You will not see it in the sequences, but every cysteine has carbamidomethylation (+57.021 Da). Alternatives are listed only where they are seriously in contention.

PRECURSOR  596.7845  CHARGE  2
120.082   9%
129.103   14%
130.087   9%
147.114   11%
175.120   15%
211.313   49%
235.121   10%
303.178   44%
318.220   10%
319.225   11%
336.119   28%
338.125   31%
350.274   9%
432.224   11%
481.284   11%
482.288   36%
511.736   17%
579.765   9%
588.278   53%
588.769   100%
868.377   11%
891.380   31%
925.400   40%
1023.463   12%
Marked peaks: y1+ (175.120), y3+ (303.178), y4+ (432.224), y8+ (868.377), y9+ (925.400), y10++ (511.736), precursor-NH3++ (588.278)
Call: AVPGGTYDEAGR
How sure: 99%
Modified residues: none | Calculated mass: 1191.5520 Da | Mass error: +2.0 ppm | Matched intensity: 33% | Bond coverage: 6 of 11 | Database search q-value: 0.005

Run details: Organism: Brucella abortus. Recorded for this sample: strain: 104-M; material: cells. The digestion used trypsin. The instrument used was Q Exactive.